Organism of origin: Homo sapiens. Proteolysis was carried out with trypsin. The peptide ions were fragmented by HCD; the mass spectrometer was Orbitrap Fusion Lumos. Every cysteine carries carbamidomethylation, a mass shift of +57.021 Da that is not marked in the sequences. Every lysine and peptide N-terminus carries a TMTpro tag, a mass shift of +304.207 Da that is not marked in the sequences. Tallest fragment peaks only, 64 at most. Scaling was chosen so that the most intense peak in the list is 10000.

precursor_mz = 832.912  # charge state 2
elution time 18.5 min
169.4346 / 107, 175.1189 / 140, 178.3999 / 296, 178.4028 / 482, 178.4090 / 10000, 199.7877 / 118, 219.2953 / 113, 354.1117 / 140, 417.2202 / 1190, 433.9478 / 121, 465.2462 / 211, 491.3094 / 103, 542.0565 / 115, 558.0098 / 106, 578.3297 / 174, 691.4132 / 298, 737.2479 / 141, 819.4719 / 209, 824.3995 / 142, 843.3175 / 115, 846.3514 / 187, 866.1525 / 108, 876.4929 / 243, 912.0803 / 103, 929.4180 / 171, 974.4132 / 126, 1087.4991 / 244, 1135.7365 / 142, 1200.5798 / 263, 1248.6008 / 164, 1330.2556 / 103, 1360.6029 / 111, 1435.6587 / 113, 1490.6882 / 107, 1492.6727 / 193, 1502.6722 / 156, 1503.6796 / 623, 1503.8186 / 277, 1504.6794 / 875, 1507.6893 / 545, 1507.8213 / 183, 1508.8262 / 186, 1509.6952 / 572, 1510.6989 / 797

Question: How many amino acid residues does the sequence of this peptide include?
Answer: Residues: 12.

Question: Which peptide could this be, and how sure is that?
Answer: {"CLLQGPCDAGNR": "99%"}

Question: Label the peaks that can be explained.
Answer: [(175.12, "y1"), (417.22, "y4"), (465.25, "b1"), (578.33, "b2"), (691.41, "b3"), (819.47, "b4"), (824.40, "prec-17^2+"), (846.35, "y8"), (876.49, "b5"), (974.41, "y9"), (1087.50, "y10"), (1200.58, "y11"), (1248.60, "b8")]

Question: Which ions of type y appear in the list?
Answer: y1, y4, y8, y9, y10 and y11.

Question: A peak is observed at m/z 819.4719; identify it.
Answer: m/z 819.4719 is b4: the first 4 residues (CLLQ), charge 1+.

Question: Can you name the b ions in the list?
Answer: b1, b2, b3, b4, b5 and b8.